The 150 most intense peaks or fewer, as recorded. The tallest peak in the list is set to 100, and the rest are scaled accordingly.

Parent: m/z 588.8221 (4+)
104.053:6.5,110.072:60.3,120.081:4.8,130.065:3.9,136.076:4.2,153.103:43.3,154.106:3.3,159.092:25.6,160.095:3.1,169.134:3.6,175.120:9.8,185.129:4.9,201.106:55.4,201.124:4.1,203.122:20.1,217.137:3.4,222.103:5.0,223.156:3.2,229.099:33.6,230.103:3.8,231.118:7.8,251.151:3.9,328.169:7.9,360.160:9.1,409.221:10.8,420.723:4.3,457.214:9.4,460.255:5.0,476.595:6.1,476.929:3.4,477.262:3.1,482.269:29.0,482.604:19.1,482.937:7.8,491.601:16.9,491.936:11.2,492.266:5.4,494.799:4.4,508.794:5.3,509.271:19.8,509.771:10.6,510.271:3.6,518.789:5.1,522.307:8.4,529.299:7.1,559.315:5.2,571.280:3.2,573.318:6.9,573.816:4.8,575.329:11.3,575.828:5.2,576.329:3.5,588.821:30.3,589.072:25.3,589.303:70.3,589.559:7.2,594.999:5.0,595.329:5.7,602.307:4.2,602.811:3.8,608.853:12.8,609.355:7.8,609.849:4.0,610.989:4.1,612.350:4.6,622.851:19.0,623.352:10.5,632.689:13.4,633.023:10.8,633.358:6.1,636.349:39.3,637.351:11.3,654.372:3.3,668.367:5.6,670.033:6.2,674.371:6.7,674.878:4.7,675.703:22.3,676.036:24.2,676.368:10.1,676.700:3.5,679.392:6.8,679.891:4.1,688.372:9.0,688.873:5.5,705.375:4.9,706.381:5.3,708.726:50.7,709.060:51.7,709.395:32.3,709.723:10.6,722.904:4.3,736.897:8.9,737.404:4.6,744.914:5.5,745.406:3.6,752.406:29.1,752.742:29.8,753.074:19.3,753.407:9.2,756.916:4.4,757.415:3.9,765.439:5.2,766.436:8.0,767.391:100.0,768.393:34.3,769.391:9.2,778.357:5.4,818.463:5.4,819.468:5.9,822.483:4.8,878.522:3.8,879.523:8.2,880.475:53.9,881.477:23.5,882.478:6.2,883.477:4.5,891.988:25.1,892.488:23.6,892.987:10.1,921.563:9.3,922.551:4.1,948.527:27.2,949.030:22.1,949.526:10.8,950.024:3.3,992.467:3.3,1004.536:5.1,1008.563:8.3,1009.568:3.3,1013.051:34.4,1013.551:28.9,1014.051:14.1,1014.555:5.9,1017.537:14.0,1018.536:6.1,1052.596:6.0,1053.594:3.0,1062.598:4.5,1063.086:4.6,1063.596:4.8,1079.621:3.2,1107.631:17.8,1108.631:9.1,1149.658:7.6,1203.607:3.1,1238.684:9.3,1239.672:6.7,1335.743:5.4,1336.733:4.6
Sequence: PMVEIGGRPVLWHIMNIYAR (0.99)
Formula: C108H170N30O25S2; Theoretical neutral mass: 2351.2395 Da; Mass error: +8.4 ppm; Matched intensity: 71%; Bonds covered: 15 of 19; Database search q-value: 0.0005; Species: Nitratidesulfovibrio vulgaris; Neutral mass: 2351.259 Da; Order not fixed by the main ion series: G6-R8, P9-V10, Y18-A19
Assigned peaks:
imm M	104.053
imm H	110.072
imm Y	136.076
imm W	159.092
imm W iso1	160.095
y1	175.120
a2	201.106
internal MV-CO	203.122
internal HI-CO	223.156
b2	229.099
b2 iso1	230.103
internal MV	231.118
internal HI	251.151
b3	328.169
internal MVE	360.160
y3	409.221
b8 2+	420.723
b4	457.214
b13 3+	491.601
b13 3+ iso1	491.936
b13 3+ iso2	492.266
y8 2+	509.271
y8 2+ iso1	509.771
y8 2+ iso2	510.271
b10 2+	518.789
y4	522.307
b14 3+	529.299
b11 2+	575.329
b11 2+ iso1	575.828
b11 2+ iso2	576.329
parent 4+	588.821
parent 4+ iso1	589.072
y15 3+	594.999
y15 3+ iso1	595.329
y9 2+	602.307
y9 2+ iso1	602.811
b16 3+	610.989
y16 3+	632.689
y16 3+ iso1	633.023
internal PVLWH	633.358
y5	636.349
y5 iso1	637.351
b12 2+	668.367
y17 3+	675.703
y17 3+ iso1	676.036
y17 3+ iso2	676.368
y17 3+ iso3	676.700
y18 3+	708.726
y18 3+ iso1	709.060
y18 3+ iso2	709.395
b13 2+	736.897
b13 2+ iso1	737.404
y19 3+	752.406
y19 3+ iso1	752.742
y19 3+ iso2	753.074
y19 3+ iso3	753.407
y12 2+	756.916
y12 2+ iso1	757.415
y6	767.391
y6 iso1	768.393
y6 iso2	769.391
y7	880.475
y7 iso1	881.477
y7 iso2	882.478
y7 iso3	883.477
y15 2+	891.988
y15 2+ iso1	892.488
y15 2+ iso2	892.987
y16 2+	948.527
y16 2+ iso1	949.030
y16 2+ iso2	949.526
y16 2+ iso3	950.024
y17-NH3 2+	1004.536
y17 2+	1013.051
y17 2+ iso1	1013.551
y17 2+ iso2	1014.051
y17 2+ iso3	1014.555
y8	1017.537
y8 iso1	1018.536
b11	1149.658
y9	1203.607
b12	1335.743

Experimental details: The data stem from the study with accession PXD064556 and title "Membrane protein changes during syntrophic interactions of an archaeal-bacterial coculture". Organisms in this study: Nitratidesulfovibrio vulgaris str. Hildenborough and Methanococcus maripaludis S2. Experimental condition: material: whole cells; medium: CCMA medium, anaerobic, 37 °C; time: stationary phase. Proteins were proteolysed with trypsin. These are HCD spectra acquired on Orbitrap Exploris 480.